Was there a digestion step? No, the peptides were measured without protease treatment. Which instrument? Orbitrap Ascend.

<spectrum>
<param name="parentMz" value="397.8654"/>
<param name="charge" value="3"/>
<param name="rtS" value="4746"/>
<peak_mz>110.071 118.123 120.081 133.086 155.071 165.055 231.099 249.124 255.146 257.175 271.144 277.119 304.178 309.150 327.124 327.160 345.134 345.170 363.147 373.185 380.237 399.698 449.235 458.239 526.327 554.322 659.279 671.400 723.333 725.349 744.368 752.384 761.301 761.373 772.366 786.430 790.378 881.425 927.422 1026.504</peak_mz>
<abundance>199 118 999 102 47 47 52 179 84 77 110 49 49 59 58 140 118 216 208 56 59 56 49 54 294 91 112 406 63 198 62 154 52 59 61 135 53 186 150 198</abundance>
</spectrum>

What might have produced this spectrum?
FEEDFRIHV
Conf.: 0.99

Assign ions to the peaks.
imm. F 120.081; y5 671.400; imm. H 110.071; y8-H2O 1026.504; a2 249.124; y6 786.430; internal FRIH 554.322; y2 255.146; y7^2+ 458.239; internal FR 304.178; y7-H2O^2+ 449.235; b2 277.119

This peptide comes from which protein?
Striatin-interacting protein 1 (STRIP1, Q5VSL9), residues 101 to 109.

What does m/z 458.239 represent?
m/z 458.239 is identified as y7^2+, representing the last 7 residues (EDFRIHV), charge 2+.

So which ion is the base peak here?
The ion at m/z 120.081 is imm. F, corresponding to the immonium ion of phenylalanine.